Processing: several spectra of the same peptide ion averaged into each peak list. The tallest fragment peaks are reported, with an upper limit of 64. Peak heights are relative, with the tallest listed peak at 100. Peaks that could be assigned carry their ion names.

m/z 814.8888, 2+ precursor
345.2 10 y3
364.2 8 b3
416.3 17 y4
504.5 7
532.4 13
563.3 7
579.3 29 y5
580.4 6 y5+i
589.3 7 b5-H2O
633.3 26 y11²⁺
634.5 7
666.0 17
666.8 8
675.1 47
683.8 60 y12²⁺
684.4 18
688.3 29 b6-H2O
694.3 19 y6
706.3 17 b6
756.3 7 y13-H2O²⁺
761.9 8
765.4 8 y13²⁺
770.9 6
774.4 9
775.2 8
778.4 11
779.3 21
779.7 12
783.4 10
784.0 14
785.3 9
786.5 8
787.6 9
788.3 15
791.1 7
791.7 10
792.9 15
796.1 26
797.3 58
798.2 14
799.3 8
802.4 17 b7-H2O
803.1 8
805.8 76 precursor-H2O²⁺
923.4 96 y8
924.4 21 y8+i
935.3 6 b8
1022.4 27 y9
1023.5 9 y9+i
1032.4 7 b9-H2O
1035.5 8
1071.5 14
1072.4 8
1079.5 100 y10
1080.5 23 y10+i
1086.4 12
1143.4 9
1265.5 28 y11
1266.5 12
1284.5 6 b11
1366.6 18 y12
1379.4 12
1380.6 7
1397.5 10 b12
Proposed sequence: VYTWGVNDDYALGR 99%
PTMs: none
Intensity explained: 58%
Backbone bonds with an ion: 11 of 13
From protein: Protein pim1 (pim1, P28745)
Residues: 129-142
Taxon: Schizosaccharomyces pombe
Residues the ladder does not order: N7-D8, G13-R14

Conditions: The sample originates from Schizosaccharomyces pombe. Fragmented by CID. Fragment masses are of low resolution, good to about 0.5 m/z.